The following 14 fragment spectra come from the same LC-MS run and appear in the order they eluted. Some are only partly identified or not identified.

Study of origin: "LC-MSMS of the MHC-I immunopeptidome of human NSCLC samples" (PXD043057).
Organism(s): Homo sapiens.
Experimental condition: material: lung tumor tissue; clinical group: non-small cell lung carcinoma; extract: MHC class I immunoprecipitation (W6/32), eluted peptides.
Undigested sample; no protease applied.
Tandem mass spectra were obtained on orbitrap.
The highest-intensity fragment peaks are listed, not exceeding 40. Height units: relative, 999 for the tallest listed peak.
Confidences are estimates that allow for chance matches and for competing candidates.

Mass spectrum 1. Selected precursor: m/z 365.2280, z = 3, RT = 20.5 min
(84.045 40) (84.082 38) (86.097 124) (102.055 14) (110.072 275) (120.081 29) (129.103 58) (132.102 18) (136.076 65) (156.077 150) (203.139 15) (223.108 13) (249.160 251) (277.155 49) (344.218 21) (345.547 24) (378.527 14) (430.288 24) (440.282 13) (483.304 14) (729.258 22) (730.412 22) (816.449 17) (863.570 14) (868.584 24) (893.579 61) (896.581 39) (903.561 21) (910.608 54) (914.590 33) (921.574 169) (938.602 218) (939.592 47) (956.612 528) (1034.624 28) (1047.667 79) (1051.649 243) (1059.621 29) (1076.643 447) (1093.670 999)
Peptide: RRLRVLSGH [0.60] or none of these [0.40]
Marked peaks:
- y1+, 156.077
- b8+, 938.602
- b7-H2O+, 863.570
- b8-NH3+, 921.574
- a8+, 910.608
- precursor+, 1093.670
- imm. L/I, 86.097
- imm. H, 110.072

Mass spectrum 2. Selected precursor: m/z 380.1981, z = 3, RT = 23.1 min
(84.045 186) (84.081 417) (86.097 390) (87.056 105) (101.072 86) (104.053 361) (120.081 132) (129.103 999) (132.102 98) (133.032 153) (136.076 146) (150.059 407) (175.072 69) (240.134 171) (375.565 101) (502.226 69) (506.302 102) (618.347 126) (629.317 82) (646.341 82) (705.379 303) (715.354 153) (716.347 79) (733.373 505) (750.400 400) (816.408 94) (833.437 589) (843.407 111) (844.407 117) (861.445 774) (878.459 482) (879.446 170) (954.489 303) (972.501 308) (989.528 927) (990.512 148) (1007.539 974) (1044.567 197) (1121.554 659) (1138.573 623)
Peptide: RREGFSQKM [0.99]
Mods: none | Chemical formula: C47H79N17O14S | Bond coverage: 4 of 8 | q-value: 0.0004 | Protein match: Endoplasmic reticulum-Golgi intermediate compartment protein 3 (ERGIC3, Q9Y282)
Marked peaks:
- y1+, 150.059
- b5+, 646.341
- b6+, 733.373
- b7+, 861.445
- b8+, 989.528
- b5-NH3+, 629.317
- b6-H2O+, 715.354
- b6-NH3+, 716.347
- b7-NH3+, 844.407
- b8-NH3+, 972.501
- a5+, 618.347
- a6+, 705.379
- a7+, 833.437
- precursor+, 1138.573
- imm. E-H2O, 84.045
- imm. K-NH3, 84.081
- imm. Q, 101.072
- imm. M, 104.053
- imm. F, 120.081

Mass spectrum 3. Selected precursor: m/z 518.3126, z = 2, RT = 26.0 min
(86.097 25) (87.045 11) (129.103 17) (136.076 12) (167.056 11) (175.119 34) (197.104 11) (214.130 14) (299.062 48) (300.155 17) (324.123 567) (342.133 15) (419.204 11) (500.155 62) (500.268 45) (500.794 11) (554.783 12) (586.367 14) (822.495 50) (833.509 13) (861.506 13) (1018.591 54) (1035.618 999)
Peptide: GRHVQGILR [0.90]
Mods: none | Chemical formula: C44H78N18O11 | Bond coverage: 3 of 8 | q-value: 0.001
Marked peaks:
- y1+, 175.119
- y5+, 586.367
- y7+, 822.495
- b2+, 214.130
- b8+, 861.506
- b2-NH3+, 197.104
- a8+, 833.509
- precursor+, 1035.618
- imm. L/I, 86.097

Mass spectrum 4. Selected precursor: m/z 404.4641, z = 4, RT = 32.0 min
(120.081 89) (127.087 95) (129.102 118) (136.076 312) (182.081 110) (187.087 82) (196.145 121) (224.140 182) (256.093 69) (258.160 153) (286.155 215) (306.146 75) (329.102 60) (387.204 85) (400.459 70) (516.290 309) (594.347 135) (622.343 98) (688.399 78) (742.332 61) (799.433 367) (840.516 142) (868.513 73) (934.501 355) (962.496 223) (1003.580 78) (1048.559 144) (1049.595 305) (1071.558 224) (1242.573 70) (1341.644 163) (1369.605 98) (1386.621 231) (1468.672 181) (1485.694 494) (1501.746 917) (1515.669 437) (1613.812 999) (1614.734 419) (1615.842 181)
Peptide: RRFNPQYHNNRL [0.90]
Mods: none | Chemical formula: C70H107N27O18 | Bond coverage: 3 of 11 | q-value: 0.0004 | Protein match: SPATS2-like protein (SPATS2L, Q9NUQ6)
Marked peaks:
- y4+, 516.290
- b6+, 799.433
- b7+, 962.496
- a7+, 934.501
- imm. F, 120.081
- imm. Y, 136.076

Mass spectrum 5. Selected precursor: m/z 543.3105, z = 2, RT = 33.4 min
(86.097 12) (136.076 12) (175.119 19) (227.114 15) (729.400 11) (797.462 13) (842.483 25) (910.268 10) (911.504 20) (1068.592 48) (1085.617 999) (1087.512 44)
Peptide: SRLNNIVNR [0.90]
Mods: none | Chemical formula: C44H80N18O14 | Bond coverage: 4 of 8 | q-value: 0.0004 | Protein match: B-cell lymphoma 6 protein (BCL6, P41182)
Marked peaks:
- y1+, 175.119
- y6+, 729.400
- y7+, 842.483
- b7+, 797.462
- b8+, 911.504
- b2-NH3+, 227.114
- precursor+, 1085.617
- imm. L/I, 86.097

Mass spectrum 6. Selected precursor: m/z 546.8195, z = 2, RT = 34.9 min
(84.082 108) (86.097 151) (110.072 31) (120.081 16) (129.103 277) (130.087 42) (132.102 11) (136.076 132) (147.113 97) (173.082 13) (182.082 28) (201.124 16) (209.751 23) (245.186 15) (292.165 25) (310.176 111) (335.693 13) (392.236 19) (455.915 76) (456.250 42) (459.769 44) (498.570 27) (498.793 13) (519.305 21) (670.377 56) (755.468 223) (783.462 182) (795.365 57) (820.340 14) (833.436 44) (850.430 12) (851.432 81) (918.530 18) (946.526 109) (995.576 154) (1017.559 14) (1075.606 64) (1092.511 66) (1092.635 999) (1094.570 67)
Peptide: KRWQAIYK [0.90]
Mods: none | Chemical formula: C52H81N15O11 | Bond coverage: 3 of 7 | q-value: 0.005 | Protein match: Calpain small subunit 1 (CAPNS1, P04632)
Marked peaks:
- y1+, 147.113
- y2+, 310.176
- b5+, 670.377
- b5++, 335.693
- b6+, 783.462
- b6++, 392.236
- b7+, 946.526
- y1-H2O+, 129.103
- y1-NH3+, 130.087
- y2-H2O+, 292.165
- a6+, 755.468
- a7+, 918.530
- precursor+, 1092.635
- imm. K-NH3, 84.082
- imm. L/I, 86.097
- imm. Y, 136.076

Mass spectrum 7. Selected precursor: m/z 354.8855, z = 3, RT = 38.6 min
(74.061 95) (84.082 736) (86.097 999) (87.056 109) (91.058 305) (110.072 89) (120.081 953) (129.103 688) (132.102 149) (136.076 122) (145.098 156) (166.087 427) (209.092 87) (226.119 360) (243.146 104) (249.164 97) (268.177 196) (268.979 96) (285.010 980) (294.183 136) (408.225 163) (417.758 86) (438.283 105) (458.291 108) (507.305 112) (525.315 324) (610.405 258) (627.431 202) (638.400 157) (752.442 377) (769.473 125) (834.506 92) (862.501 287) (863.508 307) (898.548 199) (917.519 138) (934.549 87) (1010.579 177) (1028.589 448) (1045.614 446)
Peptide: KRLGSLNKF [0.99]
Mods: none | Chemical formula: C48H83N15O12 | Bond coverage: 4 of 8 | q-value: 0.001 | Protein match: Probable ATP-dependent RNA helicase DDX47 (DDX47, Q9H0S4)
Marked peaks:
- y1+, 166.087
- y2+, 294.183
- y3+, 408.225
- y8+, 934.549
- b7+, 769.473
- y8-NH3+, 917.519
- b2-NH3+, 268.177
- b4-NH3+, 438.283
- b5-NH3+, 525.315
- b6-NH3+, 638.400
- b7-NH3+, 752.442
- imm. K-NH3, 84.082
- imm. L/I, 86.097
- imm. N, 87.056
- imm. F, 120.081

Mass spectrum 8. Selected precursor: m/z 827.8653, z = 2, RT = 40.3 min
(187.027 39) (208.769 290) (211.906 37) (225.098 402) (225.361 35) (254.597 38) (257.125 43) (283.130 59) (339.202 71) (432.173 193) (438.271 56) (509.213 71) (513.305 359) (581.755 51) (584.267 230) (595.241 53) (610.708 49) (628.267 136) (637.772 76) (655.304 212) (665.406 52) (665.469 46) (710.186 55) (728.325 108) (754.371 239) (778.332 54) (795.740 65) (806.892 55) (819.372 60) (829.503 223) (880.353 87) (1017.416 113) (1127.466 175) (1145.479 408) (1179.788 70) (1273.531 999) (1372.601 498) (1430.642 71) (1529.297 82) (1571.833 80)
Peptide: HSAGGGSYYHQQVTY [0.90]
Mods: none | Chemical formula: C73H99N21O24 | Bond coverage: 6 of 14 | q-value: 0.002 | Protein match: Forkhead box protein F1 (FOXF1, Q12946)
Marked peaks:
- y2+, 283.130
- y13+, 1430.642
- b2+, 225.098
- b9+, 880.353
- b10+, 1017.416
- b10++, 509.213
- b11+, 1145.479
- b12+, 1273.531
- b13+, 1372.601
- b11-H2O+, 1127.466
- b12-H2O++, 628.267
- b14-H2O++, 728.325
- QQ internal, 257.125

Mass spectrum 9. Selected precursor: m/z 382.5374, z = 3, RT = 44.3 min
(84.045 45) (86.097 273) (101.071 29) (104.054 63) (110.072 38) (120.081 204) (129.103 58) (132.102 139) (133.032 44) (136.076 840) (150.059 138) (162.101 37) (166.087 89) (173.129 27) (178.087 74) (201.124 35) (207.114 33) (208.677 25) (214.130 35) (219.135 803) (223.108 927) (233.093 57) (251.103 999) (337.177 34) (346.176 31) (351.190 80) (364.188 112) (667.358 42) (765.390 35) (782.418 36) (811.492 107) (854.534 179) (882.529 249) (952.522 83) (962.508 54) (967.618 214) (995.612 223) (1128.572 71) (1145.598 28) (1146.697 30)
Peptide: GRHQFRPTF [0.90]
Mods: none | Chemical formula: C52H76N18O12 | Bond coverage: 5 of 8 | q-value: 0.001 | Protein match: Tripeptidyl-peptidase 1 (TPP1, O14773)
Marked peaks:
- y1+, 166.087
- y3+, 364.188
- y5+, 667.358
- b2+, 214.130
- b3+, 351.190
- b6+, 782.418
- y3-H2O+, 346.176
- b6-NH3+, 765.390
- b8-H2O+, 962.508
- precursor+, 1145.598
- imm. Q-NH3, 84.045
- imm. Q, 101.071
- imm. H, 110.072
- imm. F, 120.081

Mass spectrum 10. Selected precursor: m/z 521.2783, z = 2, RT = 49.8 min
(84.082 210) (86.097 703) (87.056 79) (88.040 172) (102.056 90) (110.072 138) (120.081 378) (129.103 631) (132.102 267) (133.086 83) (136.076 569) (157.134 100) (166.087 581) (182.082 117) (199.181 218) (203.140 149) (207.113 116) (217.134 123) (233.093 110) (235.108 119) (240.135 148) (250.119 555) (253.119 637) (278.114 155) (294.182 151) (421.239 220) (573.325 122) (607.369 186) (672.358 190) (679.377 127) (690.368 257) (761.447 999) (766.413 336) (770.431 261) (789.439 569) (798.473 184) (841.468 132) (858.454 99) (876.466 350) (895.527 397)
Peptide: KRFNGSVSF [0.90]
Mods: none | Chemical formula: C47H72N14O13 | Bond coverage: 3 of 8 | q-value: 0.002 | Protein match: Microfibril-associated glycoprotein 4 (MFAP4, P55083)
Marked peaks:
- y1+, 166.087
- y2+, 253.119
- b6+, 690.368
- b7+, 789.439
- b8+, 876.466
- y2-H2O+, 235.108
- b6-H2O+, 672.358
- b8-H2O+, 858.454
- a7+, 761.447
- imm. K-NH3, 84.082
- imm. N, 87.056
- imm. F, 120.081

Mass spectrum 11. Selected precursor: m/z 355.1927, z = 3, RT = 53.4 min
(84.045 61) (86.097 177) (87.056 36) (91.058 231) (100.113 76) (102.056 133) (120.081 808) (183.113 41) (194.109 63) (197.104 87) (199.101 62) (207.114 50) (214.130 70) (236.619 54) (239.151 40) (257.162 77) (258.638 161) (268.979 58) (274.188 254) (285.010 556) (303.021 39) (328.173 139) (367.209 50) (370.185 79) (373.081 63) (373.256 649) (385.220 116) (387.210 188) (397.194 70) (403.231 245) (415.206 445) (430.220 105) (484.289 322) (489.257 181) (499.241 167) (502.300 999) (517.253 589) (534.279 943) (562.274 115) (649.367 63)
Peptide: GRNSFEVRV [0.99]
Mods: none | Chemical formula: C45H74N16O14 | Bond coverage: 6 of 8 | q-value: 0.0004 | Protein match: Cellular tumor antigen p53 (TP53, P04637)
Marked peaks:
- y2+, 274.188
- y3+, 373.256
- y4+, 502.300
- y5+, 649.367
- b2+, 214.130
- b3+, 328.173
- b4+, 415.206
- b5+, 562.274
- y2-NH3+, 257.162
- y4-H2O+, 484.289
- b2-NH3+, 197.104
- b4-H2O+, 397.194
- b4-H2O++, 199.101
- a4+, 387.210
- a5+, 534.279
- EVR-H2O internal, 367.209
- EVR internal, 385.220
- imm. E-H2O, 84.045
- imm. N, 87.056
- imm. E, 102.056
- imm. F, 120.081

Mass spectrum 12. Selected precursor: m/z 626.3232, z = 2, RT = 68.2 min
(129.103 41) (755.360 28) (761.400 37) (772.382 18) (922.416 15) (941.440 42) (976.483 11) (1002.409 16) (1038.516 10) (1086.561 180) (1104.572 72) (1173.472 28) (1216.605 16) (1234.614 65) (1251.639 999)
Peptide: GRWRSEWKF [0.90]
Mods: none | Chemical formula: C59H82N18O13 | Bond coverage: 3 of 8 | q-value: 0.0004
Marked peaks:
- y7+, 1038.516
- b6+, 772.382
- b8+, 1086.561
- b6-NH3+, 755.360
- b7-NH3+, 941.440
- precursor+, 1251.639

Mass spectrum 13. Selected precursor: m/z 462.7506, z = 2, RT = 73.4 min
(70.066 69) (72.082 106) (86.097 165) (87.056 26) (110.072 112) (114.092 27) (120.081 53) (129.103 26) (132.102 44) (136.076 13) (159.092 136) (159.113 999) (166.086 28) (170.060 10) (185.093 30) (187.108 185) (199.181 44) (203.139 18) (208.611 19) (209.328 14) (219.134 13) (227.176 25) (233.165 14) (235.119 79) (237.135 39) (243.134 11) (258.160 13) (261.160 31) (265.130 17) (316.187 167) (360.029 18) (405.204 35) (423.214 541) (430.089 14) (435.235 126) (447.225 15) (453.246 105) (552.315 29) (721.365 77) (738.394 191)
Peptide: SVWVHPSL [0.99]
Mods: none | Chemical formula: C44H65N11O11 | Bond coverage: 6 of 7 | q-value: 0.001 | Protein match: Stabilin-1 (STAB1, Q9NY15)
Marked peaks:
- y1+, 132.102
- y2+, 219.134
- y3+, 316.187
- y4+, 453.246
- y5+, 552.315
- y6+, 738.394
- b2+, 187.108
- y1-H2O+, 114.092
- y4-H2O+, 435.235
- a2+, 159.113
- PS internal, 185.093
- HP internal, 235.119
- VH internal, 237.135
- WVH internal, 423.214
- imm. P, 70.066
- imm. V, 72.082
- imm. L/I, 86.097
- imm. H, 110.072
- imm. W, 159.092

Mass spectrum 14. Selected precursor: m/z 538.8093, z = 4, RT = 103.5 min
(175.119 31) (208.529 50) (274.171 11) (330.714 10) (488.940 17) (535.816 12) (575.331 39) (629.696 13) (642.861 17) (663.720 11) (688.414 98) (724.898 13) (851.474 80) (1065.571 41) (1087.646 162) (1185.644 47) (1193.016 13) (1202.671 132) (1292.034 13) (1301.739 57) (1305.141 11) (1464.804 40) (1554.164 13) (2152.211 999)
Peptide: FTRVALYVDWIRSTLRR [0.90]
Mods: none | Chemical formula: C99H158N30O24 | Bond coverage: 6 of 16 | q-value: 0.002 | Protein match: Myeloblastin (PRTN3, P24158)
Marked peaks:
- y1+, 175.119
- y8+, 1087.646
- y9+, 1202.671
- y10+, 1301.739
- y11+, 1464.804
- y11+++, 488.940
- b5+, 575.331
- b6+, 688.414
- b7+, 851.474
- b9+, 1065.571
- y8-NH3++, 535.816
- y9-NH3+, 1185.644
- y10-NH3++, 642.861
- precursor+, 2152.211